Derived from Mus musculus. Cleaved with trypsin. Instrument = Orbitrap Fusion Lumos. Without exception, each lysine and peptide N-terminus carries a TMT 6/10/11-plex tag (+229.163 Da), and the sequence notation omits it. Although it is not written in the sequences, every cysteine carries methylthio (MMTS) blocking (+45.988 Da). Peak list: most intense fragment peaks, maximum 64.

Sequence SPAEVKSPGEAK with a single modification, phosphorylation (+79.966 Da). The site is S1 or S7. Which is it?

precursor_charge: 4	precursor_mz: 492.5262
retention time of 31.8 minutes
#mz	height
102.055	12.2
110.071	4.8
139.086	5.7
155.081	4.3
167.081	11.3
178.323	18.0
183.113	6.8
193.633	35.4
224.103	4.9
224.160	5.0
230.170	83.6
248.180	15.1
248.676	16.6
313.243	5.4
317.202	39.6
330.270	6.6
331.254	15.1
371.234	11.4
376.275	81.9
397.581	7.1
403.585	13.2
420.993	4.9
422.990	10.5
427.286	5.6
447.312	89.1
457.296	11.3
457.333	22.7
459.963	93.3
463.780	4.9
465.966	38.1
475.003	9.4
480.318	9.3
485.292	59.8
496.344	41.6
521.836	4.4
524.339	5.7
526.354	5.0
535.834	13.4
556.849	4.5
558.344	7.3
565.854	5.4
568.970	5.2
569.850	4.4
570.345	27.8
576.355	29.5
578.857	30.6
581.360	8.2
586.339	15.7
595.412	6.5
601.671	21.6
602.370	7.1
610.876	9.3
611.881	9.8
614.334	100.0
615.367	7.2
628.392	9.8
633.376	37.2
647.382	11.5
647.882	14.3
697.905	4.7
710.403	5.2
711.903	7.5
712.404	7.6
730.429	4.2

b(1) at 317.202, b(3) at 485.292 and b(4) at 614.334 can be matched with the modification on S7, but not with it on S1. Modification site S7, peptide SPAEVKS(ph)PGEAK.

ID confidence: 99%
Peak annotations: {"614.334": "b(4)", "447.312": "y(2)", "230.170": "tag ion", "376.275": "y(1)", "485.292": "b(3)", "317.202": "b(1)", "633.376": "y(4)", "578.857": "y(7)-H3PO4++", "576.355": "y(3)", "570.345": "b(7)-H3PO4++", "457.333": "internal VK", "586.339": "a(4)", "647.882": "b(9)-H3PO4++ 13C", "535.834": "b(6)++", "102.055": "Imm-E", "647.382": "b(9)-H3PO4++", "457.296": "a(3)", "628.392": "y(8)-H3PO4++", "712.404": "b(10)-H3PO4++ 13C", "711.903": "b(10)-H3PO4++", "558.344": "y(3)-H2O", "615.367": "y(4)-H2O", "224.160": "y(2)++", "155.081": "internal PG", "730.429": "y(5)"}